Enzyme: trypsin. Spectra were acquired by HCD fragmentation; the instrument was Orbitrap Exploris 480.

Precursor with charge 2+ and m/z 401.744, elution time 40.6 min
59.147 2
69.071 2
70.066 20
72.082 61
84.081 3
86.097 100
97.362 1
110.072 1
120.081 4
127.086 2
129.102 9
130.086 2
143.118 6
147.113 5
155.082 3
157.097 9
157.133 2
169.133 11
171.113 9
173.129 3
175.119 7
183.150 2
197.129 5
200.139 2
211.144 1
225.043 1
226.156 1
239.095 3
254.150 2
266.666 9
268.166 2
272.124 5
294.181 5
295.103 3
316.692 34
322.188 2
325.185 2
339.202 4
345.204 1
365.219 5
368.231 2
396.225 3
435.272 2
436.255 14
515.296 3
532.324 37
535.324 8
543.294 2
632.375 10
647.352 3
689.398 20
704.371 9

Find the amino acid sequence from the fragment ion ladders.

From precursor m/z 401.744 and charge 2+, the neutral mass comes to 801.473 Da.

y series | from C-terminus | start H2O + H+ (19.018):
y1 147.113: +128.095 = K
y2 294.181: +147.068 = F
y3 365.219: +71.038 = A
y4 436.255: +71.036 = A
y5 535.324: +99.069 = V
y6 632.375: +97.051 = P
y7 689.398: +57.023 = G
Mass difference, last y ion to MH+: 113.08 = L/I

b ions, from the N-terminus, starting at a proton (1.007):
b2 171.113: +170.106 = maybe A + V, or G + L/I; order not shown
b3 268.166: +97.053 = P

The peptide IGPVAAFK is the match, with a theoretical mass of 801.475 Da. The steps do not tell L from I, so the letters chosen there are not shown by the ladders.

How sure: confident
Ions assigned:
ion	m/z
imm P	70.066
imm V	72.082
imm K-17	84.081
imm L/I	86.097
imm F	120.081
GP-28 internal	127.086
y1-18	129.102
y1-17	130.086
a2	143.118
y1	147.113
GP internal	155.082
PV-28 internal	169.133
b2	171.113
PV internal	197.129
GPV internal	254.150
b3	268.166
y2	294.181
y6^2+	316.692
GPVA internal	325.185
PVAA internal	339.202
y7^2+	345.204
y3	365.219
y4	436.255
y5	535.324
y6	632.375
y7	689.398
Probably co-isolated: VGDPLFR (2+, m/z 402.22): b2 157.097, y1 175.119, b3 272.124, y2 322.188, y3 435.272, y4 532.324, y5 647.352, y6 704.371